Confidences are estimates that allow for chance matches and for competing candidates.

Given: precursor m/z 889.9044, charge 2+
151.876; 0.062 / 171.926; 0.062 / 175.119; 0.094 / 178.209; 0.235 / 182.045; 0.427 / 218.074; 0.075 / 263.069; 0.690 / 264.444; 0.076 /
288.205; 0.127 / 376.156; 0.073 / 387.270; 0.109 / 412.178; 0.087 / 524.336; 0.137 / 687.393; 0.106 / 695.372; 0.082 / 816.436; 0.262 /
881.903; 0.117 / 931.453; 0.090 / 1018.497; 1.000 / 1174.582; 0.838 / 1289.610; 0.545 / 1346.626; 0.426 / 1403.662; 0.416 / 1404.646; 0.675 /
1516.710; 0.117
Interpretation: DM[+15.9949]LGGN[+0.9840]GVSDEYHVIR 99%
Molecular formula: C74H115N21O28S
Calculated mass: 1777.7941 Da
Precursor mass error: +0.1 ppm
Share of listed intensity explained: 73%
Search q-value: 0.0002
Order not fixed by the main ion series: D1-M2, G7-V8
Fragment matches: 175.119 (y1); 263.069 (b2); 288.205 (y2); 376.156 (b3); 387.270 (y3); 524.336 (y4); 687.393 (y5); 816.436 (y6); 931.453 (y7); 1018.497 (y8); 1174.582 (y10); 1289.610 (y11); 1346.626 (y12); 1403.662 (y13); 1516.710 (y14)

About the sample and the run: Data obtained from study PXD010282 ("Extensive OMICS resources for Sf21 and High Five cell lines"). Organisms in this study: Spodoptera frugiperda and Trichoplusia ni. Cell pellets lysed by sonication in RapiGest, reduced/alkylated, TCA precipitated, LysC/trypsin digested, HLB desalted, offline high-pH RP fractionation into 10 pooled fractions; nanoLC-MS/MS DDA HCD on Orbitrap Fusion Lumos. Sample details: strain: High Five; material: cells; extract: tryptic peptides, high pH reversed-phase prefractionated; method: MaxQuant Andromeda peak list, HCD FTMS. The enzyme used for digestion was trypsin. Processing: isotope clusters collapsed and converted to charge 1; other peaks left as measured.